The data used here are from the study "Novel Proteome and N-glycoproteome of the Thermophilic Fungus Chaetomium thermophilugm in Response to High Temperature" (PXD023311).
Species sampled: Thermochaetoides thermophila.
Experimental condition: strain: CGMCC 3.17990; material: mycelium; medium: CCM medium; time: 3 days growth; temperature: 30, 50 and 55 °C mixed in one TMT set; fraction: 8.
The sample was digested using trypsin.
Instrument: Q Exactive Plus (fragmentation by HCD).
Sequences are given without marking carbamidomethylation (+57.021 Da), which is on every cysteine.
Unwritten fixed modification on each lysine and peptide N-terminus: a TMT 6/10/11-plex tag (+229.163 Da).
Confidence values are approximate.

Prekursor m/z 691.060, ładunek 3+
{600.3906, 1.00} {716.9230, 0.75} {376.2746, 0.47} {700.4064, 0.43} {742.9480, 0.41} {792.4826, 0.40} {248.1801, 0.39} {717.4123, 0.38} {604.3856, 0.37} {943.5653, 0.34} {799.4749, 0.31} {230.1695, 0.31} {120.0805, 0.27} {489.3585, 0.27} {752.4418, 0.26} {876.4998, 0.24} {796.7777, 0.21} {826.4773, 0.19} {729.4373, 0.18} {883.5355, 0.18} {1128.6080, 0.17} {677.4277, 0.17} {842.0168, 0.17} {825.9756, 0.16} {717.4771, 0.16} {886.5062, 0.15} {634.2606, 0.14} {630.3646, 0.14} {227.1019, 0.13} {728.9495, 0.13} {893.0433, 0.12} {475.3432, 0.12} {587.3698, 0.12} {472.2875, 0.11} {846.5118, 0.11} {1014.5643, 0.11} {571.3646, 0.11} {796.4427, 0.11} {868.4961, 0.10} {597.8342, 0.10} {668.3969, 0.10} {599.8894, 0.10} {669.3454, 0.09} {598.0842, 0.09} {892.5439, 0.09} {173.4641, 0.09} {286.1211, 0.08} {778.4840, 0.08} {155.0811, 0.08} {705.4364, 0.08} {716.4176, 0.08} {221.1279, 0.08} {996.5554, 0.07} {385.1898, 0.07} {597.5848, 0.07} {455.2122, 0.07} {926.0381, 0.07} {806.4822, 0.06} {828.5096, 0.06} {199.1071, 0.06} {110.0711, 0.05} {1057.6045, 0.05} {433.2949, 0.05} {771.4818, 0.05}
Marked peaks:
y1 +K	376.2746
y2 +I	489.3585
y3 +D	604.3856
y5 +EL	846.5118
y6 +P	943.5653
y6^2	472.2875
y7 +N	1057.6045
b3 +VLE	571.3646
b4 +E	700.4064
b5 +V	799.4749
b6 +S	886.5062
b7 +Q	1014.5643
b8 +N	1128.6080
b6-H2O	868.4961
b7-H2O	996.5554
a5	771.4818
int PELD	455.2122
tag ion	230.1695
Interpretation: VLEEVSQNPELDIK (prob. 99%)
Formula: C86[13C]8H157N19[15N]2O30; Calculated mass: 2070.1614 Da; Organism: Chaetomium thermophilum; Order taken from the database: V1-E3, E10-L11